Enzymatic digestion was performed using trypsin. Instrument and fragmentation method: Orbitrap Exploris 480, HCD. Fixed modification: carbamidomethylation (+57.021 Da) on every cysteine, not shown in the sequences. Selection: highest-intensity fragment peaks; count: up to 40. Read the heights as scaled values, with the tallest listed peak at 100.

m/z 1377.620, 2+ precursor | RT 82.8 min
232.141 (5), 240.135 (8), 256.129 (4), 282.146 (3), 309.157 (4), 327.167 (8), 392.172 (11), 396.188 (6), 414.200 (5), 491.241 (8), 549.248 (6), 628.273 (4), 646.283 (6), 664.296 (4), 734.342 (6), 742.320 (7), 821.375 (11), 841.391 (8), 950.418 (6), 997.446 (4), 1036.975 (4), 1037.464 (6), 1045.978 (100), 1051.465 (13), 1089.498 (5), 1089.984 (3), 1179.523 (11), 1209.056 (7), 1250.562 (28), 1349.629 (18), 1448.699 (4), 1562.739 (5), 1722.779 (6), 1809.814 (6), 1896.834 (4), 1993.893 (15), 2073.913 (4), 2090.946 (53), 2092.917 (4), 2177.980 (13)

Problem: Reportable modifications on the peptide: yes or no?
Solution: No.

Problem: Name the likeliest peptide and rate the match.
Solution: YSSPAASPPSSCNVVAQTESGWVCGR (confidence 0.99)

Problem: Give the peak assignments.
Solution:
- 232.141: y2
- 392.172: y3
- 491.241: y4
- 734.342: y6
- 821.375: y7
- 950.418: y8
- 1051.465: y9
- 1179.523: y10
- 1250.562: y11
- 1349.629: y12
- 1448.699: y13
- 1562.739: y14
- 1722.779: y15
- 1809.814: y16
- 1896.834: y17
- 1993.893: y18
- 997.446: y18++
- 2090.946: y19
- 1045.978: y19++
- 2177.980: y20
- 1089.498: y20++
- 1209.056: y23++
- 664.296: b7
- 2073.913: y19-NH3
- 1036.975: y19-H2O++
- 1037.464: y19-NH3++
- 646.283: b7-H2O
- 240.135: int. PAA
- 256.129: int. SPA
- 282.146: int. SPP
- 327.167: int. SPAA

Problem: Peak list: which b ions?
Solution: b7.